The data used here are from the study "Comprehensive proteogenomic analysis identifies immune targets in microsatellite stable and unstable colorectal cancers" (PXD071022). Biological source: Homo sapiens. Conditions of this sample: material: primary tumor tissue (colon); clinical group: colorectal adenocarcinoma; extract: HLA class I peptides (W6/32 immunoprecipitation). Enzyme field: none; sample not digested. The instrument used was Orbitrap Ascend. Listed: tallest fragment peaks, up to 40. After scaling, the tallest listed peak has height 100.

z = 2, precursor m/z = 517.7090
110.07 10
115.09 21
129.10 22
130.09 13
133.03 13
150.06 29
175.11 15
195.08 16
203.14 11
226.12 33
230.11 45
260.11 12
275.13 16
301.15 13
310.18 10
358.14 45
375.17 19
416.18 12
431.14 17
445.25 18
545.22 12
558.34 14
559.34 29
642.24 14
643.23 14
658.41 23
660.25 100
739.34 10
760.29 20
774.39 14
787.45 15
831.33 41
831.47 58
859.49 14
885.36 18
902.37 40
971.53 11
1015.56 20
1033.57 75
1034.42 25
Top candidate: TQADEDPQM - secure
Modifications: none
Chemical formula: C40H63N11O19S
Monoisotopic mass: 1033.4022 Da
Mass error: +1.2 ppm
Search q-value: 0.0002
Protein: Histone acetyltransferase KAT6A (KAT6A, Q92794)
Position in protein: 1460-1468
Organism: Homo sapiens
Stretches of unproven order: T1-Q2, P7-Q8
Peak assignments: y_1 150.06, b_2 230.11, y_2-18 260.11, b_3 301.15, y_3-17 358.14, y_3 375.17, b_4 416.18, int ADED 431.14, b_5 545.22, b_6-18 642.24, b_6-17 643.23, b_6 660.25, b_8 885.36